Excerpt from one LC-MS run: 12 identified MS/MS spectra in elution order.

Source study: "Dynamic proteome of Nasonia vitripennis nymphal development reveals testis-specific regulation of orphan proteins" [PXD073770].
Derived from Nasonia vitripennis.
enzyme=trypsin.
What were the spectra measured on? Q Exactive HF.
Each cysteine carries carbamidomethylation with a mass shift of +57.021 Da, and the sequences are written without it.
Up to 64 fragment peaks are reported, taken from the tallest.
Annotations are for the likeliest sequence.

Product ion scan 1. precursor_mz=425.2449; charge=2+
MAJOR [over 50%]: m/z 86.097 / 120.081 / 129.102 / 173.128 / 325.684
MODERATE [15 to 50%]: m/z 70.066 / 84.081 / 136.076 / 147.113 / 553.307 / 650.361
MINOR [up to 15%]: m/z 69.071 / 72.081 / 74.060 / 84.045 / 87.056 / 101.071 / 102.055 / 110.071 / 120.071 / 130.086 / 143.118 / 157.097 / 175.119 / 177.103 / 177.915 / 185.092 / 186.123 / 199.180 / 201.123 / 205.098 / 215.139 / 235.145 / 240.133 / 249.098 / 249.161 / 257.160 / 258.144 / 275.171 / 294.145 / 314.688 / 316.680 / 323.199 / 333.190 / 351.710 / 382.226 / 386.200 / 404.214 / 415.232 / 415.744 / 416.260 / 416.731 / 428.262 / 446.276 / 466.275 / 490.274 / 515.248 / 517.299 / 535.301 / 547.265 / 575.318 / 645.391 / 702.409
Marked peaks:
  147.113 y1 +K
  275.171 y2 +Q
  404.214 y3 +E
  517.299 y4 +L
  645.391 y5 +K
  323.199 y5++
  702.409 y6 +G
  351.710 y6++
  205.098 b2 +FG
  333.190 b3 +K
  446.276 b4 +L
  575.318 b5 +E
  129.102 y1-H2O
  130.086 y1-NH3
  257.160 y2-H2O
  258.144 y2-NH3
  386.200 y3-H2O
  314.688 y5-NH3++
  428.262 b4-H2O
  177.103 a2
  416.731 precursor-NH3++
  84.045 immonium E-H2O
  84.081 immonium K-NH3
  86.097 immonium L/I
  101.071 immonium Q
  102.055 immonium E
  120.081 immonium F
Possible identities:
#1 FGKLEQK (very high, 99%)
Modifications: none
Chemical formula: C39H64N10O11
Bond coverage: 6 of 6
Species: Nasonia vitripennis
Observed mass: 848.475 Da
Specificity: one end was not made by the enzyme

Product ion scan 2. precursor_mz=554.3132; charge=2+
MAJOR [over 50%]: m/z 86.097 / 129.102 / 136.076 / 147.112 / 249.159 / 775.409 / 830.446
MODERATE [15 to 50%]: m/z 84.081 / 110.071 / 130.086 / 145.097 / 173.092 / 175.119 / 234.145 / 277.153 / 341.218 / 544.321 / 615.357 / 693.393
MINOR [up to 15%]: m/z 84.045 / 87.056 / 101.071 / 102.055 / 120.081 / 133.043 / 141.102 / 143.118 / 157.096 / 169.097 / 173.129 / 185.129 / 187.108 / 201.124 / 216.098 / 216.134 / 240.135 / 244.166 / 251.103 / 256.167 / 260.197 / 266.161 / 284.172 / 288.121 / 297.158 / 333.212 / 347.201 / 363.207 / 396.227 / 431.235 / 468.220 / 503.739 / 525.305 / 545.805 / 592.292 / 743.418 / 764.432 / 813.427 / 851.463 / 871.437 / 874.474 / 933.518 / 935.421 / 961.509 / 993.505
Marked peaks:
  147.112 y1 +K
  244.166 y2 +P
  341.218 y3 +P
  525.305 y5 +PS
  693.393 y7 +PA
  347.201 y7++
  764.432 y8 +A
  851.463 y9 +S
  157.096 b2 +GV
  256.167 b3 +V
  130.086 y1-NH3
  933.518 y10-NH3
  396.227 b5-H2O
  129.102 a2
  240.135 int. APA
  84.081 immonium K-NH3
Possible identities:
#1 GVVSAPAPSPPK selected as M+1 (high, 95%)
Modifications: none
Chemical formula: C50H83N13O15
Bond coverage: 8 of 11
Species: Nasonia vitripennis
Observed mass: 1106.612 Da (M+1 peak)

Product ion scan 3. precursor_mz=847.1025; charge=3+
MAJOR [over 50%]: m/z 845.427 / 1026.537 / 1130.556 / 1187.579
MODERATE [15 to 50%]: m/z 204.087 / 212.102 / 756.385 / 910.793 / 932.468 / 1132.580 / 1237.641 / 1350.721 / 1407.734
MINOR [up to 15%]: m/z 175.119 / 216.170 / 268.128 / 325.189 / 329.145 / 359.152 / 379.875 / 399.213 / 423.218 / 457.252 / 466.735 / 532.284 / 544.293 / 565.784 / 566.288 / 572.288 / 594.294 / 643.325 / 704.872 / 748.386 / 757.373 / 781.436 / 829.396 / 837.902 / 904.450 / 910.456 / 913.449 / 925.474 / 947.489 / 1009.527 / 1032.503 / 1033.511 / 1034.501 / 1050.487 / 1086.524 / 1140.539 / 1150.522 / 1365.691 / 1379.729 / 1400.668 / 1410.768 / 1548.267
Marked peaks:
  175.119 y1 +R
  399.213 y3 +HS
  748.386 y6 +SYV
  845.427 y7 +P
  423.218 y7++
  932.468 y8 +S
  466.735 y8++
  1033.511 y9 +T
  1130.556 y10 +P
  565.784 y10++
  1187.579 y11 +G
  594.294 y11++
  756.385 y14++ +PNL
  781.436 b7
  925.474 b9 +GS
  1026.537 b10 +T
  1237.641 b12 +PN
  1350.721 b13 +L
  1407.734 b14 +G
  643.325 y5-H2O
  212.102 int. PN
  325.189 int. PNL
  457.252 int. ATQR
  566.288 y10++ isotope
Possible identities:
#1 NATQRPIGSTPNLGPTSPSYVHSR selected as M+2 (very high, 99%)
Modifications: none
Chemical formula: C108H173N35O36
Bond coverage: 12 of 23
Observed mass: 2538.286 Da (M+2 peak)

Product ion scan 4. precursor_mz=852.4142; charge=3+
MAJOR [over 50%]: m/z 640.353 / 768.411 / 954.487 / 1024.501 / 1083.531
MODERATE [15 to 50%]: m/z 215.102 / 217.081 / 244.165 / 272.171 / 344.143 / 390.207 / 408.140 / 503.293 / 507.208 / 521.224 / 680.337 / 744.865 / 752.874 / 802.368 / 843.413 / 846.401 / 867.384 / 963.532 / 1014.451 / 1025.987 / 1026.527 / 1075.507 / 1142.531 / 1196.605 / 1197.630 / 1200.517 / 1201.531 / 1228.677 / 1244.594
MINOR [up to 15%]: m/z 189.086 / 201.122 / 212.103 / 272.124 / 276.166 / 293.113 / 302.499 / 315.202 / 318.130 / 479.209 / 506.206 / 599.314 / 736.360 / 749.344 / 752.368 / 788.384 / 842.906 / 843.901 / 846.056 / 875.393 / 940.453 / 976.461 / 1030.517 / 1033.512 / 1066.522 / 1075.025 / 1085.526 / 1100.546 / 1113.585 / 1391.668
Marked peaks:
  244.165 y2 +PK
  315.202 y3 +A
  875.393 y8
  1100.546 y10 +PK
  1244.594 y12 +GS
  1391.668 y13 +F
  752.874 y14++ +L
  940.453 y17++ +NNF
  1024.501 y19++ +PA
  1075.025 y20++ +T
  189.086 b2 +ST
  506.206 b5 +TDT
  1066.522 y20-NH3++
  272.124 b3-H2O
  846.056 precursor-NH3+++
  318.130 int. TTD
  507.208 b5 isotope
Possible identities:
#1 STTDTPANNFLFGSPKPCTSDAPK selected as M+2 (high, 90%)
Modifications: only the fixed ones
Chemical formula: C110H169N29O39S
Bond coverage: 11 of 23
Species: Nasonia vitripennis
Observed mass: 2554.221 Da (M+2 peak)

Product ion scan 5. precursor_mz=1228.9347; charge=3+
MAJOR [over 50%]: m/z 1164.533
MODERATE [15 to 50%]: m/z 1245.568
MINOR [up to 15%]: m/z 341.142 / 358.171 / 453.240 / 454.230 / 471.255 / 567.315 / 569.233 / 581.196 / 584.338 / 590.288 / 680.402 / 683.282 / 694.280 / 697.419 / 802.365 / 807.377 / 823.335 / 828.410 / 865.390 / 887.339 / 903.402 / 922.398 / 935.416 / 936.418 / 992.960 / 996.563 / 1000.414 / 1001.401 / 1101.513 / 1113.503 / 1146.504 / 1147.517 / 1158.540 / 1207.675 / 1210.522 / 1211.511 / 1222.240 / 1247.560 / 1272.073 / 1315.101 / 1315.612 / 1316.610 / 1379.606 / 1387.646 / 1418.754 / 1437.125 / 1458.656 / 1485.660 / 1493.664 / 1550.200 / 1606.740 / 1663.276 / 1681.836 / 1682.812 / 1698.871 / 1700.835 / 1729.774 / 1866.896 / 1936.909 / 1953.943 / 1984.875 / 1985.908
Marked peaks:
  590.288 y6
  802.365 y8 +PD
  903.402 y9 +T
  1101.513 y11 +PT
  1158.540 y12 +G
  1245.568 y13 +S
  1316.610 y14 +A
  1387.646 y15 +A
  1458.656 y16 +A
  1729.774 y19 +PSS
  865.390 y19++
  992.960 y22++ +PAS
  1315.101 y28++
  1379.606 y29++ +E
  1437.125 y30++ +D
  1493.664 y31++ +I
  1550.200 y32++ +L
  1606.740 y33++ +I
  358.171 b3 +QTQ
  471.255 b4 +L
  584.338 b5 +I
  697.419 b6 +L
  1698.871 b15
  935.416 y21-H2O++
  341.142 b3-NH3
  453.240 b4-H2O
  454.230 b4-NH3
  567.315 b5-NH3
  680.402 b6-NH3
  1681.836 b15-NH3
  1222.240 precursor-H2O+++
  1315.612 y28++ isotope
Possible identities:
#1 QTQLILIDESGNRTEPASPSSAAASGPTTPDEAGASR selected as M+2 (very high, 99%)
Modifications: none
Chemical formula: C151H248N46O61
Bond coverage: 18 of 36
Observed mass: 3683.782 Da (M+2 peak)

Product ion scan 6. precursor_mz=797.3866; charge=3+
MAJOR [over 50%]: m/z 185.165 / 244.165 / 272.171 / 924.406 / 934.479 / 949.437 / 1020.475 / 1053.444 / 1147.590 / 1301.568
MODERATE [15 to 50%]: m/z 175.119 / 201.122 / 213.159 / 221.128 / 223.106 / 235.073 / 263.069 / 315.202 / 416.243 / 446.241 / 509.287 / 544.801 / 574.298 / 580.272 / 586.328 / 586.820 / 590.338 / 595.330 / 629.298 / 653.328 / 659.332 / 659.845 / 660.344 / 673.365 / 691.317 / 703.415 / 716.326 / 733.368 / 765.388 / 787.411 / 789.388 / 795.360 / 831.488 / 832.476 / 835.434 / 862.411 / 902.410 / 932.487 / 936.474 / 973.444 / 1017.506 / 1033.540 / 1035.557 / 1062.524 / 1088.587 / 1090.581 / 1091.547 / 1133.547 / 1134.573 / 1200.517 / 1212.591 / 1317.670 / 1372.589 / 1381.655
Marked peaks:
  580.272 y5
  795.360 y7 +SQ
  924.406 y8 +E
  1053.444 y9 +E
  1200.517 y10 +F
  1301.568 y11 +T
  1372.589 y12 +A
  590.338 b5
  703.415 b6 +L
  831.488 b7 +Q
  416.243 b7++
  509.287 b8++ +W
  1088.587 b9 +A
  544.801 b9++
  595.330 b10++ +T
  733.368 b12++ +FE
  691.317 y6-NH3
  586.328 b10-H2O++
  586.820 b10-NH3++
  659.845 b11-H2O++
  660.344 b11-NH3++
  789.388 b13-NH3++
Possible identities:
#1 KPNLHLQWATFEESQGNFDK selected as M+1 (very high, 99%)
Modifications: none
Chemical formula: C108H157N29O33
Bond coverage: 10 of 19
Observed mass: 2389.138 Da (M+1 peak)

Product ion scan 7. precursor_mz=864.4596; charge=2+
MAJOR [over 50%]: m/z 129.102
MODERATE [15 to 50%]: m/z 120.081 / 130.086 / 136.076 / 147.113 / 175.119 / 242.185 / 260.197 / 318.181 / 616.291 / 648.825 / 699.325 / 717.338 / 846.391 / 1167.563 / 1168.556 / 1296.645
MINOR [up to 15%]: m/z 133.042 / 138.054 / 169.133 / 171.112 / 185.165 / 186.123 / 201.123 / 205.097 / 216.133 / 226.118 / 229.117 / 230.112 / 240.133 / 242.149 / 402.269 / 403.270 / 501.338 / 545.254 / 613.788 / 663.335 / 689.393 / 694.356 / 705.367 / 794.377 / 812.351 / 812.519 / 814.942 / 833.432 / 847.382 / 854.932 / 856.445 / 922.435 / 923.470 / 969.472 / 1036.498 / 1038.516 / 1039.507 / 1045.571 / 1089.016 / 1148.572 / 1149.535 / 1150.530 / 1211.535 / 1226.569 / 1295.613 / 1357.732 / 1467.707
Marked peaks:
  147.113 y1 +K
  260.197 y2 +I
  402.269 y4 +AA
  501.338 y5 +V
  1038.516 y10
  205.097 b2 +FG
  318.181 b3 +I
  129.102 y1-H2O
  130.086 y1-NH3
  242.185 y2-H2O
  1149.535 y11-H2O
  1150.530 y11-NH3
  242.149 int. VAA
  120.081 immonium F
  136.076 immonium Y
Possible identities:
#1 FGIIKEDGSYDVAAIK selected as M+2 (very high, 99%)
Modifications: none
Chemical formula: C79H124N18O25
Bond coverage: 7 of 15
Species: Nasonia vitripennis
Observed mass: 1726.905 Da (M+2 peak)

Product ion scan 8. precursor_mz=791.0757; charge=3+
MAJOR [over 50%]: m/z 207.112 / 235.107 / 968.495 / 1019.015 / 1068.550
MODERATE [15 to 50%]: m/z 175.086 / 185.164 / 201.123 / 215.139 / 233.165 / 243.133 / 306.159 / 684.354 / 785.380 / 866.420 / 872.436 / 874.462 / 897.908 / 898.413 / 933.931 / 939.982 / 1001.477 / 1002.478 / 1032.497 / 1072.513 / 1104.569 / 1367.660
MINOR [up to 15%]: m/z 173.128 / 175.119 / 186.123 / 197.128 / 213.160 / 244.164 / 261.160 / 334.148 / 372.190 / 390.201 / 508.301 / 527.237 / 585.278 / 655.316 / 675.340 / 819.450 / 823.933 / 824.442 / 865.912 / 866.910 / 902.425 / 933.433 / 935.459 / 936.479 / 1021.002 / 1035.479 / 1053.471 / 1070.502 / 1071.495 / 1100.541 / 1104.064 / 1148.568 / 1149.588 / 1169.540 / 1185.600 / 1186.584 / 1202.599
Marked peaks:
  819.450 y8
  823.933 y15++
  874.462 y16++ +T
  939.982 y17++ +M
  968.495 y18++ +G
  1019.015 y19++ +T
  1068.550 y20++ +V
  1104.064 y21++ +A
  235.107 b2 +YA
  655.316 b12++
  207.112 a2
  1185.600 precursor++
  372.190 int. LNSG
  824.442 y15++ isotope
  1104.569 y21++ isotope
Possible identities:
#1 YAVTGMTESVRNELTSLNSGIK selected as M+1 (high, 90%)
Modifications: none
Chemical formula: C100H168N28O36S
Bond coverage: 9 of 21
Species: Nasonia vitripennis
Observed mass: 2370.205 Da (M+1 peak)

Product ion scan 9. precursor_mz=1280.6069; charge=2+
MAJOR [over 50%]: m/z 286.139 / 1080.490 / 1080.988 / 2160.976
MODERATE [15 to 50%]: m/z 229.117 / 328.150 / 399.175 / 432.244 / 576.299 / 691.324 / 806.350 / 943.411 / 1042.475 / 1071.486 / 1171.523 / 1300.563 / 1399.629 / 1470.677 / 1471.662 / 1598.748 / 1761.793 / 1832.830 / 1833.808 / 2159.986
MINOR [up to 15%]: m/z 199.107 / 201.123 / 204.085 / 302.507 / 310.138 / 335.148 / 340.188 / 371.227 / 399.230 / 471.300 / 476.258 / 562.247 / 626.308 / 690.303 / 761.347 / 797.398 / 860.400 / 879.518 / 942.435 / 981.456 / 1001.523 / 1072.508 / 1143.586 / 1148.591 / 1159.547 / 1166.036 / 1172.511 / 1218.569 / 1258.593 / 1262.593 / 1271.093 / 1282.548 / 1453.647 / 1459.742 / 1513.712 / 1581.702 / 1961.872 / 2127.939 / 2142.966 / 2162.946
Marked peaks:
  432.244 y4
  576.299 y6 +GS
  691.324 y7 +D
  806.350 y8 +D
  943.411 y9 +H
  1042.475 y10 +V
  1171.523 y11 +E
  1300.563 y12 +E
  1399.629 y13 +V
  1470.677 y14 +A
  1598.748 y15 +Q
  1761.793 y16 +Y
  1832.830 y17 +A
  1961.872 y18 +E
  981.456 y18++
  2159.986 y20 +PT
  1080.490 y20++
  229.117 b2 +DL
  286.139 b3 +G
  399.230 b4 +L
  797.398 b8
  1159.547 b11 +YQA
  1282.548 y12-H2O
  1453.647 y14-NH3
  1581.702 y15-NH3
  2142.966 y20-NH3
  1071.486 b10-NH3
  201.123 a2
  371.227 a4
  1271.093 precursor-NH3++
  199.107 int. PT
  310.138 int. PTE-H2O
  328.150 int. PTE
  562.247 int. PTEAY
  1080.988 y20++ isotope
  2160.976 y20 isotope
Possible identities:
#1 DLGLPTEAYQAVEEVHDDGSPTSK selected as M+2 (very high, 99%)
Modifications: none
Chemical formula: C109H168N28O43
Bond coverage: 17 of 23
Species: Nasonia vitripennis
Observed mass: 2559.199 Da (M+2 peak)

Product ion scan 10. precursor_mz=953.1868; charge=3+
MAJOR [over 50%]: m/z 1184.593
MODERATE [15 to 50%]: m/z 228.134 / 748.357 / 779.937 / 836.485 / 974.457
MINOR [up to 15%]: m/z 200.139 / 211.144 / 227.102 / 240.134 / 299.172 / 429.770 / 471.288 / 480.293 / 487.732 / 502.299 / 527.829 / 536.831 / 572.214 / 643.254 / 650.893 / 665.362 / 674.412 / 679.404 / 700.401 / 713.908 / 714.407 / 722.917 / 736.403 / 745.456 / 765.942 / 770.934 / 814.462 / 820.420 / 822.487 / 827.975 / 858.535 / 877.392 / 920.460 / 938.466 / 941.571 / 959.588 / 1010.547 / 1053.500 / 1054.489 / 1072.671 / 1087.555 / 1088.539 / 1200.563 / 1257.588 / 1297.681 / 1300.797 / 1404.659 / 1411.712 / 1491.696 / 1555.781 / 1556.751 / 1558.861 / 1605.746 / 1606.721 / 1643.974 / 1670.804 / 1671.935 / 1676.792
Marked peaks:
  748.357 y6
  877.392 y7 +E
  974.457 y8 +P
  487.732 y8++
  1087.555 y9 +L
  1184.593 y10 +P
  1297.681 y11 +I
  1411.712 y12 +N
  1555.781 y14 +GS
  1670.804 y15 +D
  674.412 b6
  745.456 b7 +A
  858.535 b8 +I
  429.770 b8++
  959.588 b9 +T
  480.293 b9++
  1072.671 b10 +I
  536.831 b10++
  1300.797 b12 +LD
  650.893 b12++
  679.404 b13++ +G
  722.917 b14++ +S
  1558.861 b15 +N
  779.937 b15++
  1671.935 b16 +I
  836.485 b16++
  941.571 b9-H2O
  471.288 b9-H2O++
  527.829 b10-H2O++
  713.908 b14-H2O++
  714.407 b14-NH3++
  770.934 b15-H2O++
  827.975 b16-NH3++
  200.139 int. NI-CO
  211.144 int. IP
  227.102 int. PE
  228.134 int. NI
Possible identities:
#1 HRAPVIAITILDGSNIPLPEPFEAER selected as M+2 (very high, 99%)
Modifications: none
Chemical formula: C129H207N35O38
Bond coverage: 15 of 25
Observed mass: 2856.539 Da (M+2 peak)

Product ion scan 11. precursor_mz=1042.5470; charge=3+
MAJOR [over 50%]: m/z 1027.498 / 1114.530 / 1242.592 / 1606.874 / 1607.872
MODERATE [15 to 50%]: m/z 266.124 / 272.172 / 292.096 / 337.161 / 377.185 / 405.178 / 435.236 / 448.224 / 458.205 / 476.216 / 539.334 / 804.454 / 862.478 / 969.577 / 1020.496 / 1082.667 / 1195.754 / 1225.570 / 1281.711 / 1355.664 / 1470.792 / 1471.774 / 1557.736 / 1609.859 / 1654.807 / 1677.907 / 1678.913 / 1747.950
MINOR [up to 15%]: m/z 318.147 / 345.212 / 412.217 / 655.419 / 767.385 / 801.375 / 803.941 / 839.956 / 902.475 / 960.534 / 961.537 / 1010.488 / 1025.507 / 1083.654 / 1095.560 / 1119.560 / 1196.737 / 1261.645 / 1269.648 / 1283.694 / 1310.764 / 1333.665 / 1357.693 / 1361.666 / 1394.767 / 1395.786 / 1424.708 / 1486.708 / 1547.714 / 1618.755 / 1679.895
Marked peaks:
  272.172 y2 +PR
  435.236 y3 +Y
  767.385 y6 +NAF
  1027.498 y8 +PY
  1114.530 y9 +S
  1242.592 y10 +Q
  1355.664 y11 +L
  1486.708 y12 +M
  1557.736 y13 +A
  1654.807 y14 +P
  655.419 b7
  969.577 b10 +SNI
  1082.667 b11 +L
  1195.754 b12 +I
  1310.764 b13 +D
  1470.792 b14 +C
  1010.488 y8-NH3
  1225.570 y10-NH3
  476.216 int. QSPY
Possible identities:
#1 KVTAVGVSNILIDCPAMLQSPYNAFYPR selected as M+1 (high, 90%)
Modifications: only the fixed ones
Chemical formula: C141H222N36O40S2
Bond coverage: 15 of 27
Species: Nasonia vitripennis
Observed mass: 3124.619 Da (M+1 peak)

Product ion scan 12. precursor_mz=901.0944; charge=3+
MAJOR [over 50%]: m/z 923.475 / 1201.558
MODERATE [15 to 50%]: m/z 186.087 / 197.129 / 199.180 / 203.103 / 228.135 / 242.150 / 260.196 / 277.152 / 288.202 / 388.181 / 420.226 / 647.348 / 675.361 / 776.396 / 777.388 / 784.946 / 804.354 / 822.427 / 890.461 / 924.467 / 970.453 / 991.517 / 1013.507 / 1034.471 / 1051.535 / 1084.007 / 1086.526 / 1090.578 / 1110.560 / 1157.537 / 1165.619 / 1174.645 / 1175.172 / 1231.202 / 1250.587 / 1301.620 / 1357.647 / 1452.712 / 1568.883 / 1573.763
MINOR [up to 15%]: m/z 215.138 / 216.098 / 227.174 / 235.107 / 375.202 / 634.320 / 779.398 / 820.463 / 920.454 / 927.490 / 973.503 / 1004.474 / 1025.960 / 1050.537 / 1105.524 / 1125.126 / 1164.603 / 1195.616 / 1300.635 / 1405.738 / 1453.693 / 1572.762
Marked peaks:
  260.196 y2 +LK
  420.226 y3 +C
  647.348 y5 +NL
  776.396 y6 +E
  923.475 y7 +F
  1086.526 y8 +Y
  1201.558 y9 +D
  1300.635 y10 +V
  1357.647 y11 +G
  970.453 y16++
  1034.471 y17++ +Q
  1084.007 y18++ +V
  1157.537 y19++ +F
  203.103 b2 +TT
  388.181 b4 +GQ
  634.320 b6 +FV
  1025.960 y17-NH3++
  375.202 int. QFV
Possible identities:
#1 TTGQFVQFVDAQGVDYFENLCLK + a sodium ion in place of a proton (+21.982 Da) (site open) (high, 90%)
Observed mass: 2700.261 Da